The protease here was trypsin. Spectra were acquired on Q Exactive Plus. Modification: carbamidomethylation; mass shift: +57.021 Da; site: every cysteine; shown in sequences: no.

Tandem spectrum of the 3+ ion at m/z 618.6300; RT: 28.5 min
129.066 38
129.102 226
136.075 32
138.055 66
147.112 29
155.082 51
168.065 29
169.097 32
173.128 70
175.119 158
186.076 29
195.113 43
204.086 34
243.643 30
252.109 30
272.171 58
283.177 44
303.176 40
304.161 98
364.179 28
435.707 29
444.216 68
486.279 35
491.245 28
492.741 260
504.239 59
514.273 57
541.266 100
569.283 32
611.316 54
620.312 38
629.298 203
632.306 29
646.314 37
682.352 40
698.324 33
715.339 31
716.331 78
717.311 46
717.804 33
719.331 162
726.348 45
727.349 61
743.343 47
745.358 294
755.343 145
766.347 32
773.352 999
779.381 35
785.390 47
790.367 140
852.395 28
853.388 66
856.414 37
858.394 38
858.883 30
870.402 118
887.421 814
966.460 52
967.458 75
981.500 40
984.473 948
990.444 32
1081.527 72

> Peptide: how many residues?
It has 19 residues.

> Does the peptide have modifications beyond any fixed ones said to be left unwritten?
Nope.

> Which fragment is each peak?
175.119 is y1+, 304.161 is y2+, 504.239 is y4+, 719.331 is y6+, 790.367 is y7+, 887.421 is y8+, 444.216 is y8++, 984.473 is y9+, 492.741 is y9++, 1081.527 is y10+, 541.266 is y10++, 514.273 is b6+, 629.298 is b7+, 716.331 is b8+, 773.352 is b9+, 870.402 is b10+, 435.707 is b10++, 967.458 is b11+, 966.460 is y9-H2O+, 698.324 is b8-H2O+, 755.343 is b9-H2O+, 852.395 is b10-H2O+, 486.279 is a6+, 745.358 is a9+, 155.082 is int(GP), 169.097 is int(PA), 195.113 is int(PP)

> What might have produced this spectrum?
GRGGSVDSGPPPASQAEER - almost certain, 99%

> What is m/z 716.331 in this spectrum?
That peak, m/z 716.331, is b8+: the first 8 residues (GRGGSVDS), charge 1+.